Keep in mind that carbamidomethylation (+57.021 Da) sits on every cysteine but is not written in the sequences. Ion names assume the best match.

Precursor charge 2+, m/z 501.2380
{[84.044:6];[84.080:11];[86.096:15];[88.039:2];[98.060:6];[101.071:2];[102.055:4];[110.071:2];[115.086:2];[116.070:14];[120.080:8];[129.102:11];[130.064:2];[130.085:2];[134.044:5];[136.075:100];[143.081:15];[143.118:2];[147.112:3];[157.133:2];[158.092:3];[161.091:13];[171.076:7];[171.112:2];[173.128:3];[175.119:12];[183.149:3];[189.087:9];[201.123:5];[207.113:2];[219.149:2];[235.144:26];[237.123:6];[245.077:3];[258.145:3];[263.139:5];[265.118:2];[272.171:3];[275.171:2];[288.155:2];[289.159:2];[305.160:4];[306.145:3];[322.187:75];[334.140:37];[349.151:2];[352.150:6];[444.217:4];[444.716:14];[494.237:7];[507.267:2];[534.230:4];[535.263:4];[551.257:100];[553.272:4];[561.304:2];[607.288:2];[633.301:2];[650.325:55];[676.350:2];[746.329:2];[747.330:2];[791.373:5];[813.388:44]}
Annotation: {"y1": 175.119, "y2": 322.187, "y4": 494.237, "y5": 551.257, "y6": 650.325, "y7": 813.388, "b2": 189.087, "b3": 352.150, "y1-NH3": 158.092, "y2-NH3": 305.160, "y5-NH3": 534.230, "y6-NH3": 633.301, "b2-H2O": 171.076, "b3-H2O": 334.140, "a2": 161.091, "internal YV-CO": 235.144, "internal TY-CO": 237.123, "internal YV": 263.139, "internal TY": 265.118, "Imm-D": 88.039, "Imm-F": 120.080, "Imm-Y": 136.075}
Proposed peptide: STYVGGDFR (99%)
Molecular formula: C44H64N12O15
Calculated monoisotopic mass: 1000.4614 Da
Explained intensity: 74%
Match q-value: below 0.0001
Species: Pisum sativum
Order taken from the database: S1-T2, G6-D7

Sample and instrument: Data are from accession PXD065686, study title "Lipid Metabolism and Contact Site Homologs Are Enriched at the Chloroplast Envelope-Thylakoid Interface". Derived from Lathyrus oleraceus. Experimental condition: material: chloroplast membrane fraction; extract: sucrose gradient membrane fraction, in-gel tryptic digest. Cleavage enzyme: trypsin. Acquisition instrument: Orbitrap Eclipse.